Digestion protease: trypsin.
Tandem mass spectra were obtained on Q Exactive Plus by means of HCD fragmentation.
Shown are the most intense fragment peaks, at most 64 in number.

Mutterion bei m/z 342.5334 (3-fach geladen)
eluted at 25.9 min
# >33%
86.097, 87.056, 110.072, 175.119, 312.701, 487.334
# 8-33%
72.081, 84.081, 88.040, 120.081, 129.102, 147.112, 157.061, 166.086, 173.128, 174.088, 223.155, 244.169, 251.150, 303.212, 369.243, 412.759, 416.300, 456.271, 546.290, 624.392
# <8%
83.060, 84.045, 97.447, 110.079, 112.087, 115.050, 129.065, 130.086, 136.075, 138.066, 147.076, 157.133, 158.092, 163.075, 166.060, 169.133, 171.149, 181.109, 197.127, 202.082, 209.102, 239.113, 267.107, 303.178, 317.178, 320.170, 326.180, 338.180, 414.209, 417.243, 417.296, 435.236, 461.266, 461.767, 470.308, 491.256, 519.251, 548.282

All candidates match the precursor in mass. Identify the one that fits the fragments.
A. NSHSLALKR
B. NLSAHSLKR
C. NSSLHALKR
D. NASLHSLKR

Pick C, NSSLHALKR. Match counts for b and y ions: 8 for A, 4 for B, 11 for C and 4 for D.

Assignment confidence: confident
Ions assigned:
ion	m/z
y1	175.12
y2	303.21
y3	416.30
y4	487.33
y4^2	244.17
y5	624.39
y5^2	312.70
y6^2	369.24
y7^2	412.76
y8^2	456.27
b2	202.08
y1-NH3	158.09
y4-NH3	470.31
a1	87.06
a2	174.09
internal HA-CO	181.11
internal HA	209.10
internal LH-CO	223.16
internal LH	251.15
internal SLH-H2O	320.17
internal SLH	338.18
imm(K-NH3)	84.08
imm(L/I)	86.10
imm(H)	110.07
imm(R-NH3)	112.09